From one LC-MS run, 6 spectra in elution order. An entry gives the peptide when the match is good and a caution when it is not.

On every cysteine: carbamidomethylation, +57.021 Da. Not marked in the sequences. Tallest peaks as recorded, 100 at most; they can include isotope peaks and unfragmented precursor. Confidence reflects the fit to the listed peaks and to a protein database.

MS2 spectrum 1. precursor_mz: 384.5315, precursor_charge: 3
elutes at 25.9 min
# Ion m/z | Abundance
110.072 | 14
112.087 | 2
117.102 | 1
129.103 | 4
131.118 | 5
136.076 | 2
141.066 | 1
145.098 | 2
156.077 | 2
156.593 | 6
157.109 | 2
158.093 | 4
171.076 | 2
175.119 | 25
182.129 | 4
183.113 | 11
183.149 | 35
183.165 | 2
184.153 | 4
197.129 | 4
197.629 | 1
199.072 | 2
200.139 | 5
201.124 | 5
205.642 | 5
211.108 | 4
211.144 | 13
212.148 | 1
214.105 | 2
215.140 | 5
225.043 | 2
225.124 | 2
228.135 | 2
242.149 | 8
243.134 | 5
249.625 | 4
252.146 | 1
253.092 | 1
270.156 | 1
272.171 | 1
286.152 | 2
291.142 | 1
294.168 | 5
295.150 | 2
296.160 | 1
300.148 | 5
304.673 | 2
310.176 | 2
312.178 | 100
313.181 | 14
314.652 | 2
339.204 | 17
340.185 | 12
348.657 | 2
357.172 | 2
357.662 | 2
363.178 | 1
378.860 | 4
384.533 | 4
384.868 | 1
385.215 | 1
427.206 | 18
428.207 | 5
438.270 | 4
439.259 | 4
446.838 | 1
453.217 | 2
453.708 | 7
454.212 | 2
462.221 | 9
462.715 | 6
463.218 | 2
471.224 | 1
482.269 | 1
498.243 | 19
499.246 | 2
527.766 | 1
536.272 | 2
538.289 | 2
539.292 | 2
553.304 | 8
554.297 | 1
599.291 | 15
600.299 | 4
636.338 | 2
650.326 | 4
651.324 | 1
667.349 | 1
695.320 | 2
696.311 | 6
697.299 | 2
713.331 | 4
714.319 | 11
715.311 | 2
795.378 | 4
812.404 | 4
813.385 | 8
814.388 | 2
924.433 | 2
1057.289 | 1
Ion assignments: 175.12 y1, 312.18 y2, 156.59 y2^2, 427.21 y3, 214.11 y3^2, 498.24 y4, 249.63 y4^2, 599.29 y5, 300.15 y5^2, 714.32 y6, 357.66 y6^2, 813.39 y7, 471.22 y8^2, 527.77 y9^2, 211.14 b2, 339.20 b3, 438.27 b4, 553.30 b5, 157.11 y1-18, 158.09 y1-17, 294.17 y2-18, 295.15 y2-17, 291.14 y5-18^2, 696.31 y6-18, 697.30 y6-17, 348.66 y6-18^2, 795.38 y7-18, 462.22 y8-18^2, 462.72 y8-17^2, 536.27 b5-17, 636.34 b6-18, 183.15 a2, 378.86 precursor-17^3, 384.53 precursor^3, 200.14 internal QV-28, 228.14 internal QV, 242.15 internal LQ, 253.09 internal DH, 110.07 imm H, 112.09 imm R-17, 184.15 a2 M+1, 212.15 b2 M+1, 313.18 y2 M+1, 384.87 precursor^3 M+1, 428.21 y3 M+1, 463.22 y8-17^2 M+1, 499.25 y4 M+1, 600.30 y5 M+1, 814.39 y7 M+1
Best match: PLQVN(deam)TADHR - 55%; else PLQ(deam)VNTADHR - 40%

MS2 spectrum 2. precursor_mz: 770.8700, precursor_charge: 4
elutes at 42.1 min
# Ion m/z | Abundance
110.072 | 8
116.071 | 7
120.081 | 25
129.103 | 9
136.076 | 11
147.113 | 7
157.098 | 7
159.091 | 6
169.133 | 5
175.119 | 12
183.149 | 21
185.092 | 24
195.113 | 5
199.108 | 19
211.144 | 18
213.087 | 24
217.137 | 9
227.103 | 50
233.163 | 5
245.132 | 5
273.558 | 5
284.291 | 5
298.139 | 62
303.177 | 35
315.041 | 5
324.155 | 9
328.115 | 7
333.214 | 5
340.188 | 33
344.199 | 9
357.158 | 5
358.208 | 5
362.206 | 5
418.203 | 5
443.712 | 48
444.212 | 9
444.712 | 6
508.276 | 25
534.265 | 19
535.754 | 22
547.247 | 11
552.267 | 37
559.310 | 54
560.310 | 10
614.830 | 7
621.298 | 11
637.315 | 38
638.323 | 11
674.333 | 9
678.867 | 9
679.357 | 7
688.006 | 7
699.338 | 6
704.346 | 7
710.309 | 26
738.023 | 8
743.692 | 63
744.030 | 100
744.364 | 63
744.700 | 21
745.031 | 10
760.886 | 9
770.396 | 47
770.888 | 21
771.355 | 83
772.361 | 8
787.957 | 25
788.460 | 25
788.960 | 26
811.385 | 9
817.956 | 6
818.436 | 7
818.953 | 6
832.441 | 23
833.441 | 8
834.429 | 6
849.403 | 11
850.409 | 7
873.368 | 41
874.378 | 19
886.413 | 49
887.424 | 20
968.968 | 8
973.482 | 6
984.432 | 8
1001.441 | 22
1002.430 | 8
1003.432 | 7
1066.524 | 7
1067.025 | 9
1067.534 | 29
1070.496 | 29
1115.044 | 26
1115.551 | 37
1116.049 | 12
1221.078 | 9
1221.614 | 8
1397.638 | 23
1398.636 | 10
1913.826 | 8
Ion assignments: 175.12 y1, 303.18 y3, 418.20 y4, 547.25 y5, 710.31 y6, 873.37 y7, 1001.44 y8, 1397.64 y12, 1066.52 y18^2, 1115.04 y19^2, 743.69 y19^3, 1221.08 y21^2, 637.32 b17^3, 298.14 internal PEA, 340.19 internal PIE, 552.27 internal PIEPD, 704.35 internal PPVSHW, 110.07 imm H, 136.08 imm Y, 159.09 imm W, 744.03 y19^3 M+1, 744.36 y19^3 M+2, 744.70 y19^3 M+3, 874.38 y7 M+1, 1067.03 y18^2 M+1, 1115.55 y19^2 M+1, 1116.05 y19^2 M+2, 1398.64 y12 M+1
Best match: (carb)-EGAPIEPDPPVSHWKPEAVQYYEDGAR - 90%
Modified residues: carbamylation on the N-terminus | Monoisotopic mass: 3079.4312 Da | Error: +6.4 ppm

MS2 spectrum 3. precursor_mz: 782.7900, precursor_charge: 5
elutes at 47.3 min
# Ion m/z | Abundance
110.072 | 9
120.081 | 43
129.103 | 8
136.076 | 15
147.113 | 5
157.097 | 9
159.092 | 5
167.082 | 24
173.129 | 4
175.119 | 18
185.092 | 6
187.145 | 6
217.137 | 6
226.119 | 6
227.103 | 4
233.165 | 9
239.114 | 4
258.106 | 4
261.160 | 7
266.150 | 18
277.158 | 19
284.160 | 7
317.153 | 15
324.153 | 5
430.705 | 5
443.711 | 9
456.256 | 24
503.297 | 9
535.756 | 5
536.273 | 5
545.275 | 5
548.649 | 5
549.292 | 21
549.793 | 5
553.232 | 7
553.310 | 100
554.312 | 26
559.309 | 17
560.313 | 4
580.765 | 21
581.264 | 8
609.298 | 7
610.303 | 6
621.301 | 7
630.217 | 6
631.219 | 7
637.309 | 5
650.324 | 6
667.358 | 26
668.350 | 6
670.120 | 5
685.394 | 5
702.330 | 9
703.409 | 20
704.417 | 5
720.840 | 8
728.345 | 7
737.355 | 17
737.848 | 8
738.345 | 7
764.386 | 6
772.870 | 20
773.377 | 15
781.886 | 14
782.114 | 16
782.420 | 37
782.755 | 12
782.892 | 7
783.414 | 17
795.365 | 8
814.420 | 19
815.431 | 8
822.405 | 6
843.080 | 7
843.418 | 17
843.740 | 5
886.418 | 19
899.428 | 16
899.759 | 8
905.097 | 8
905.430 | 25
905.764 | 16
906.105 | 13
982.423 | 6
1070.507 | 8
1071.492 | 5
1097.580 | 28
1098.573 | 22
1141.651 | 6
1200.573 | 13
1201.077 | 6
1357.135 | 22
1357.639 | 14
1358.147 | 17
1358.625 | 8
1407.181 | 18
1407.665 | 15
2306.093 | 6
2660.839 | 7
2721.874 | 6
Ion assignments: 175.12 y1, 456.26 y4, 553.31 y5, 277.16 y5^2, 667.36 y6, 814.42 y7, 1097.58 y10, 549.29 y10^2, 239.11 b2, 609.30 b5, 430.71 b7^2, 580.77 b9^2, 637.31 b10^2, 737.36 b12^2, 772.87 b13^2, 822.41 b14^2, 886.42 b15^2, 843.08 b21^3, 1357.14 b23^2, 905.10 b23^3, 536.27 y5-17, 650.32 y6-17, 728.35 b6-18, 129.10 internal GV-28, 157.10 internal GV, 167.08 internal PS-18, 185.09 internal PS, 266.15 internal VPS-18, 284.16 internal VPS, 545.28 internal PSVFN, 110.07 imm H, 120.08 imm F, 159.09 imm W, 549.79 y10^2 M+1, 554.31 y5 M+1, 581.26 b9^2 M+1, 610.30 b5 M+1, 773.38 b13^2 M+1, 815.43 y7 M+1, 843.42 b21^3 M+1, 905.43 b23^3 M+1, 905.76 b23^3 M+2, 906.11 b23^3 M+3, 1357.64 b23^2 M+1, 1358.15 b23^2 M+2
Best match: HTLEQHNWNIEAAVQDRLNEQEGVPSVFNPPPSR at M+1 - 75%; else HTLEQHNWNIEAAVQDRLN(deam)EQEGVPSVFNPPPSR - 10%

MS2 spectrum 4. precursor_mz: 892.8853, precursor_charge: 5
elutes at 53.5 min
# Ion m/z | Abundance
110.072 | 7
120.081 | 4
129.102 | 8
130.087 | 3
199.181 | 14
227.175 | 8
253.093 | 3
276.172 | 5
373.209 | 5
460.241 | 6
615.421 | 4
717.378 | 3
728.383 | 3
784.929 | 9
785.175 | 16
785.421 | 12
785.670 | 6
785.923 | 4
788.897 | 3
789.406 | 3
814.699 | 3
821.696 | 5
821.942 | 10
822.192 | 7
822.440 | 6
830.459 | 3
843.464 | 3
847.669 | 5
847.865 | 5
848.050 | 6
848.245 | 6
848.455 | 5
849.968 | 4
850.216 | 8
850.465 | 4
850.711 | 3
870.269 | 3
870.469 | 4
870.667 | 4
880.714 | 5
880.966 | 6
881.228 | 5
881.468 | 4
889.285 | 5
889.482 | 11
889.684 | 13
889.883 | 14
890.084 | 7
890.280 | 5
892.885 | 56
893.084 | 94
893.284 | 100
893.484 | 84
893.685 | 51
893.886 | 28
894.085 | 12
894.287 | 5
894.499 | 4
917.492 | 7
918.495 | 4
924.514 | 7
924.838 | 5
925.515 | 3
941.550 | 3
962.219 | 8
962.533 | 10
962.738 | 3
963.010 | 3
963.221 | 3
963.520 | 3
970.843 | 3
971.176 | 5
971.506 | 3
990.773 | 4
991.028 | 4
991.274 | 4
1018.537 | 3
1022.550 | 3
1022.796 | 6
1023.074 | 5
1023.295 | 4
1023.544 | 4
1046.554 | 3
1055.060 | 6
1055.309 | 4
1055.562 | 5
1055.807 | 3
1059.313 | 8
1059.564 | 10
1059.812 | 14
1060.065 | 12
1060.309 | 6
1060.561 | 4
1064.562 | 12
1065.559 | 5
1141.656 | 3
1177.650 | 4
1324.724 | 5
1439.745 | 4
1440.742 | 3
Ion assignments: 373.21 y3, 460.24 y4, 717.38 y6, 830.46 y7, 917.49 y8, 1064.56 y9, 1177.65 y10, 1324.72 y11, 1439.75 y12, 788.90 y13^2, 870.27 y36^5, 227.18 b2, 615.42 b5, 941.55 b8, 924.51 b23^3, 962.22 b24^3, 129.10 y1-18, 130.09 y1-17, 199.18 a2, 889.29 precursor-18^5, 889.48 precursor-17^5, 892.89 precursor^5, 110.07 imm H, 120.08 imm F, 870.47 y36^5 M+1, 870.67 y36^5 M+2, 889.68 precursor-17^5 M+1, 889.88 precursor-17^5 M+2, 890.08 precursor-17^5 M+3, 893.08 precursor^5 M+1, 893.28 precursor^5 M+2, 893.48 precursor^5 M+3, 918.50 y8 M+1, 1065.56 y9 M+1, 1440.74 y12 M+1
Best match: IIFKLPNDSRVERRFHFSQSLTVIHDFLFSLKESPEK - 90%
Modified residues: none | Monoisotopic mass: 4459.3805 Da | Error: +2.2 ppm

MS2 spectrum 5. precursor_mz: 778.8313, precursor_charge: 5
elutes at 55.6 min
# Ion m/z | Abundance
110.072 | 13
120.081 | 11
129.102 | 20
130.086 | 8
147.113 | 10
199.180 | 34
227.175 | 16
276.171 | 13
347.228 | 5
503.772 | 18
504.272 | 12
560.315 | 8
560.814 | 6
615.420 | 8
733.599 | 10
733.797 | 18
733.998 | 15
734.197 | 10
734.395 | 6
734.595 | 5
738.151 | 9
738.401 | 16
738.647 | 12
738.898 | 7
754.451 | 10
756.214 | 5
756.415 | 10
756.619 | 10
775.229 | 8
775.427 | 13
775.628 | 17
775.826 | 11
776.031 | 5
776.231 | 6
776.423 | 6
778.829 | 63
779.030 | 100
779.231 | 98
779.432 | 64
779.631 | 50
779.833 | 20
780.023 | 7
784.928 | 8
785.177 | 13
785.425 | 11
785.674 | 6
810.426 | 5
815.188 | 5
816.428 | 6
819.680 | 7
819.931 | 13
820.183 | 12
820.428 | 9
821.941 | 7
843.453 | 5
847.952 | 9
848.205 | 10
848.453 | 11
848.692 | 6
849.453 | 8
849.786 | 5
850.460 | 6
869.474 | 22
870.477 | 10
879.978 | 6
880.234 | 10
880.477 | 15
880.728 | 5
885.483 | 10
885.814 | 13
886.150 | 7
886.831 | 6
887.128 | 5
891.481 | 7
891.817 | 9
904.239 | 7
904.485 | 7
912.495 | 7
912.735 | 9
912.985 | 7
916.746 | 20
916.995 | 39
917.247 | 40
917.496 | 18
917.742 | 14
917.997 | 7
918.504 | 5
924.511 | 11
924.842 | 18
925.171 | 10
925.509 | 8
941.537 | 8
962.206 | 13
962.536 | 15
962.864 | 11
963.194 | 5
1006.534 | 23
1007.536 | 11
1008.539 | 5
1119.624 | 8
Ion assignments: 147.11 y1, 347.23 y3, 754.45 y6, 869.47 y7, 1006.53 y8, 503.77 y8^2, 1119.62 y9, 560.32 y9^2, 733.60 y30^5, 756.21 y31^5, 227.18 b2, 615.42 b5, 941.54 b8, 891.48 b22^3, 924.51 b23^3, 962.21 b24^3, 129.10 y1-18, 130.09 y1-17, 199.18 a2, 775.23 precursor-18^5, 775.43 precursor-17^5, 778.83 precursor^5, 110.07 imm H, 120.08 imm F, 504.27 y8^2 M+1, 560.81 y9^2 M+1, 733.80 y30^5 M+1, 734.00 y30^5 M+2, 734.20 y30^5 M+3, 756.42 y31^5 M+1, 756.62 y31^5 M+2, 775.63 precursor-17^5 M+1, 775.83 precursor-17^5 M+2, 776.03 precursor-17^5 M+3, 779.03 precursor^5 M+1, 779.23 precursor^5 M+2, 779.43 precursor^5 M+3, 870.48 y7 M+1, 891.82 b22^3 M+1, 924.84 b23^3 M+1, 925.17 b23^3 M+2, 925.51 b23^3 M+3, 962.54 b24^3 M+1, 962.86 b24^3 M+2, 963.19 b24^3 M+3, 1007.54 y8 M+1, 1008.54 y8 M+2
Best match: IIFKLPNDSRVERRFHFSQSLTVIHDFLFSLK - 90%
Modified residues: none | Monoisotopic mass: 3889.1155 Da | Error: +1.2 ppm

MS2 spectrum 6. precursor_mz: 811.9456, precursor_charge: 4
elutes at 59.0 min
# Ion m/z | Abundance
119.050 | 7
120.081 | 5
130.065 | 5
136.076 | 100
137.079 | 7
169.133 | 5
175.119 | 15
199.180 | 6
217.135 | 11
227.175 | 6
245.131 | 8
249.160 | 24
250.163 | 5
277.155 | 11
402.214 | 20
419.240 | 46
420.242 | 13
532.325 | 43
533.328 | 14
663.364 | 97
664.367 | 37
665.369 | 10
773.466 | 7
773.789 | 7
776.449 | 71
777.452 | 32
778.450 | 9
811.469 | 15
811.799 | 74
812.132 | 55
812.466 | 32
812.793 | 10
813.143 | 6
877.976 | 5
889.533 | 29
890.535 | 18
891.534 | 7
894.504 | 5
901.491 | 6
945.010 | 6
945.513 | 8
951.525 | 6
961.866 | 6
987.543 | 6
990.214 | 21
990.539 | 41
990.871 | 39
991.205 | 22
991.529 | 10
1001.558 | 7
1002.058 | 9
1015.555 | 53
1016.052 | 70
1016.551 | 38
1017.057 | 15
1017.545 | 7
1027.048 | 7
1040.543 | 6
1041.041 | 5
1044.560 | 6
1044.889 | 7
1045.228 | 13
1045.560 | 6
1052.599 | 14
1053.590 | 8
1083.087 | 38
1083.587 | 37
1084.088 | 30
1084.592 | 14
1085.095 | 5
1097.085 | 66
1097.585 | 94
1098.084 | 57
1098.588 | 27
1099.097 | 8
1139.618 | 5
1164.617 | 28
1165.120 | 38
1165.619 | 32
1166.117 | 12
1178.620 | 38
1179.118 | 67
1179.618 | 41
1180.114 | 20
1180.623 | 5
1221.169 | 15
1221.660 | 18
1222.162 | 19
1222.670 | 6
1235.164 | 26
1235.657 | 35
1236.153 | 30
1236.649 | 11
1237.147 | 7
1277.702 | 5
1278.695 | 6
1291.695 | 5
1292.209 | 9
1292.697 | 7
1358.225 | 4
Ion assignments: 175.12 y1, 419.24 y3, 532.33 y4, 663.36 y5, 776.45 y6, 889.53 y7, 1052.60 y8, 990.21 y25^3, 1044.56 y26^3, 277.16 b2, 1015.56 b18^2, 1097.09 b19^2, 1178.62 b20^2, 1235.16 b21^2, 1291.70 b22^2, 402.21 y3-17, 249.16 a2, 199.18 internal LL-28, 217.14 internal IM-28, 227.18 internal LL, 245.13 internal IM, 120.08 imm F, 136.08 imm Y, 137.08 imm Y M+1, 250.16 a2 M+1, 420.24 y3 M+1, 533.33 y4 M+1, 664.37 y5 M+1, 665.37 y5 M+2, 777.45 y6 M+1, 778.45 y6 M+2, 890.54 y7 M+1, 891.53 y7 M+2, 1016.05 b18^2 M+1, 1016.55 b18^2 M+2, 1017.06 b18^2 M+3, 1044.89 y26^3 M+1, 1045.23 y26^3 M+2, 1045.56 y26^3 M+3, 1097.59 b19^2 M+1, 1098.08 b19^2 M+2, 1098.59 b19^2 M+3, 1179.12 b20^2 M+1, 1179.62 b20^2 M+2, 1180.11 b20^2 M+3, 1235.66 b21^2 M+1, 1236.15 b21^2 M+2, 1236.65 b21^2 M+3
Best match: IYSYVVSRPQPRGLLGWGYYLIMLPFR - 99%
Modified residues: none | Monoisotopic mass: 3243.7420 Da | Error: +3.5 ppm

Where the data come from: The sample was taken from Homo sapiens. Proteins were digested with trypsin. Precursor fragmentation: HCD.